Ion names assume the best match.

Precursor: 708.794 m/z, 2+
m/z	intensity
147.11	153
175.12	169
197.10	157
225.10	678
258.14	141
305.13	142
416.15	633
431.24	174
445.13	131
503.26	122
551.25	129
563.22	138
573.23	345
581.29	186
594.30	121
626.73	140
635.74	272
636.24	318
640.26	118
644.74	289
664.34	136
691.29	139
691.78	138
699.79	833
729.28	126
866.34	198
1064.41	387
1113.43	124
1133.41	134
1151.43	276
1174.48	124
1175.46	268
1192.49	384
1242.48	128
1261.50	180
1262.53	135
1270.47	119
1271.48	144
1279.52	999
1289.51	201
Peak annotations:
y1 +K 147.11
y5 551.25
y10 1192.49
y11 +S 1279.52
y11^2 640.26
b2 +HS 225.10
b7 866.34
b11 1270.47
b11^2 635.74
y2-H2O 258.14
y10-H2O 1174.48
y10-NH3 1175.46
y11-H2O 1261.50
b11-H2O^2 626.73
a2 197.10
a11 1242.48
precursor-H2O^2 699.79
b11^2 iso1 636.24
b11 iso1 1271.48
Best hit: HSQYNVDGSMEK and a sodium ion in place of a proton (+21.982 Da), position not fixed by the fragments, 40%

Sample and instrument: Derived from Rattus norvegicus. Conditions of this sample: material: beta cell line (insulinoma cells); extract: anti-FLAG co-immunoprecipitate, on-bead tryptic digest. Digestion: trypsin. Instrument used: Q Exactive. Fragmentation used: HCD.